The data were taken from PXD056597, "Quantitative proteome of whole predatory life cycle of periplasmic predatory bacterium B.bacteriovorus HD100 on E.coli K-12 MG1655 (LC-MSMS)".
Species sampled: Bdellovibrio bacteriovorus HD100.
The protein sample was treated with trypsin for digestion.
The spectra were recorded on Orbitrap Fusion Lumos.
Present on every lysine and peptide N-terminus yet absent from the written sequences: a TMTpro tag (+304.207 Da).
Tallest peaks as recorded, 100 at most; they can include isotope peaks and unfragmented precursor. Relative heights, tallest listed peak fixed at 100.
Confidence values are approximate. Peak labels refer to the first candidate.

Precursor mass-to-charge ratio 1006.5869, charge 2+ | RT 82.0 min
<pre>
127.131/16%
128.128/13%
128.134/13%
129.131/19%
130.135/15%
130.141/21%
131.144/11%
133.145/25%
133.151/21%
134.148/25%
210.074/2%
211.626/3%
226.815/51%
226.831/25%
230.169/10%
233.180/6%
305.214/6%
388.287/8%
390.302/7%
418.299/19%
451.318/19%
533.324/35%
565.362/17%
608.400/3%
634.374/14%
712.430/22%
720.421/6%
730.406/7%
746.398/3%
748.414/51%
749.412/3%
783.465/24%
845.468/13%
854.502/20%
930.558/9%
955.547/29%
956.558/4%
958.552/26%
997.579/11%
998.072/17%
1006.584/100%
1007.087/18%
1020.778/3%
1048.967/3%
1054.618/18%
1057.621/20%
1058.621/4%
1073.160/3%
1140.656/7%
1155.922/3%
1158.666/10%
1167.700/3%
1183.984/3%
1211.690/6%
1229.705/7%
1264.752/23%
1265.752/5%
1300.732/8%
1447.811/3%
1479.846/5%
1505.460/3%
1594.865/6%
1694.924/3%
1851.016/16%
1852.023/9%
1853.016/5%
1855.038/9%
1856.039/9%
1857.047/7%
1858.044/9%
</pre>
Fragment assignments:
451.318: y1
565.362: y2
712.430: y3
783.465: y4
854.502: y5
955.547: y6
1054.618: y7
1167.700: y8
1264.752: y9
1479.846: y11
1594.865: y12
418.299: b1
533.324: b2
634.374: b3
748.414: b4
845.468: b5
958.552: b6
1057.621: b7
1158.666: b8
1229.705: b9
1300.732: b10
1447.811: b11
730.406: b4-H2O
1140.656: b8-H2O
1211.690: b9-H2O
390.302: a1
720.421: a4
930.558: a6
997.579: precursor-H2O^2+
998.072: precursor-NH3^2+
1006.584: precursor^2+
305.214: whole tag
127.131: tag reporter
128.128: tag reporter
128.134: tag reporter
129.131: tag reporter
130.135: tag reporter
130.141: tag reporter
131.144: tag reporter
133.145: tag reporter
133.151: tag reporter
134.148: tag reporter
749.412: b4 iso1
956.558: y6 iso1
1007.087: precursor^2+ iso1
1058.621: b7 iso1
1265.752: y9 iso1
Peptide: IDTNPIVTAAFNK
Posterior probability: 0.99
Mods: only the fixed ones
Molecular formula: C79[13C]14H152N18[15N]4O26
Monoisotopic mass: 2011.1599 Da
Explained intensity: 80%
Bond coverage: 12 of 12
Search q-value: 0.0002
Protein: Putative serine/threonine protein phosphatase (Bd2641, Q6MJX5)